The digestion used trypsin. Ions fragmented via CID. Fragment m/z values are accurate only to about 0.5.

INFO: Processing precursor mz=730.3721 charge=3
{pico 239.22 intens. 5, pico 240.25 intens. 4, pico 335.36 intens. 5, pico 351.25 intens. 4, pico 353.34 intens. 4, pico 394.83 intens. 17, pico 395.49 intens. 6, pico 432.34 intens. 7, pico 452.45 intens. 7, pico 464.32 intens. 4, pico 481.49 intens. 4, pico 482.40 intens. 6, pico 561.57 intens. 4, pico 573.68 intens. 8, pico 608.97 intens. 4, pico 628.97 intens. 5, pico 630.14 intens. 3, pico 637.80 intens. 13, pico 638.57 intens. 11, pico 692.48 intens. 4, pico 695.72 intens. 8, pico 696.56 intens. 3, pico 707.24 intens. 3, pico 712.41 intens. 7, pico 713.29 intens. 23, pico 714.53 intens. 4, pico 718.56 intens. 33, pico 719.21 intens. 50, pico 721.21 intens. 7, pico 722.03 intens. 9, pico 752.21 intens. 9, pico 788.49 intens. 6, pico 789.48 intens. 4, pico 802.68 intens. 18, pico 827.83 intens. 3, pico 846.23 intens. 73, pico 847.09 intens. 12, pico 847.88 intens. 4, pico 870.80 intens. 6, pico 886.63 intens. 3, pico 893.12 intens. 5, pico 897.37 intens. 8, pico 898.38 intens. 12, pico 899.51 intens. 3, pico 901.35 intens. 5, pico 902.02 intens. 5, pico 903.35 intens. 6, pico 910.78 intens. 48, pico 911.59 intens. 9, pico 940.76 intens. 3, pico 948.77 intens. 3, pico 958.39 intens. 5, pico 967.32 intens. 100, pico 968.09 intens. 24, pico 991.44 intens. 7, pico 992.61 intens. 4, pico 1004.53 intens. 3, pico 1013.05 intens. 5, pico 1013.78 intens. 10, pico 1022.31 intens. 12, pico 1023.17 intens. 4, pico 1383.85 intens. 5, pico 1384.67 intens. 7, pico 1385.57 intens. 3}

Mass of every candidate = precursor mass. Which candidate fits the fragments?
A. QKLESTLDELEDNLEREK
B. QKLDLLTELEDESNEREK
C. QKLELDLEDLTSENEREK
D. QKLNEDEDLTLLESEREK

The answer is A, QKLESTLDELEDNLEREK.

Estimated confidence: 99%
Peak annotations: 432.34 (y3 +REK), 788.49 (y6 +NLE), 394.83 (y6^2+), 903.35 (y7 +D), 637.80 (y10^2+ +ELE), 752.21 (y12^2+ +LD), 802.68 (y13^2+ +T), 846.23 (y14^2+ +S), 910.78 (y15^2+ +E), 967.32 (y16^2+ +L), 239.22 (b2-H2O), 897.37 (b8-H2O), 898.38 (b8-NH3), 1022.31 (b17^2+ or y17-H2O^2+), 789.48 (y6 isotope), 899.51 (b8-NH3 isotope)